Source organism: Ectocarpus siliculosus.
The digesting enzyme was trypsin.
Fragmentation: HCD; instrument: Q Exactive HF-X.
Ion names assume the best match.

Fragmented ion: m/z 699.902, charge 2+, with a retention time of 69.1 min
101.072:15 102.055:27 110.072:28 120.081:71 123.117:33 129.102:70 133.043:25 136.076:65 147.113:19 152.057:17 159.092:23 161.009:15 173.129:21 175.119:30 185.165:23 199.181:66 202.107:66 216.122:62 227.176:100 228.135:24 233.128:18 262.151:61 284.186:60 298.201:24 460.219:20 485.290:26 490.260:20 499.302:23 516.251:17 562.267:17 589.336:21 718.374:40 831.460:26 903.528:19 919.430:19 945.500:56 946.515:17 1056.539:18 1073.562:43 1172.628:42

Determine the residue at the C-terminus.
Arginine, written R.

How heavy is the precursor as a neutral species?
The value is 1397.789 Da, the product of (m/z − 1.00728) and 2.

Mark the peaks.
227.176 -> b2 | 199.181 -> a2 | 262.151 -> y2 | 945.500 -> y8 | 1073.562 -> y9 | 1172.628 -> y10 | 718.374 -> y6 | 175.119 -> y1 | 102.055 -> Imm-E | 831.460 -> y7 | 589.336 -> y5 | 490.260 -> y4 | 1056.539 -> y9-NH3 | 101.072 -> Imm-Q

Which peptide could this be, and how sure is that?
#1 ILVQNLEVLDSR | 99%

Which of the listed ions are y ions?
y1, y2, y4, y5, y6, y7, y8, y9 and y10.

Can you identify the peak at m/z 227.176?
The identity of the m/z 227.176 peak is b2: the first 2 residues (IL), charge 1+.

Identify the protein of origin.
Single-stranded DNA-binding protein (Esi_0004_0157, D8LMF5), residues 150 to 161.

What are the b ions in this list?
b2.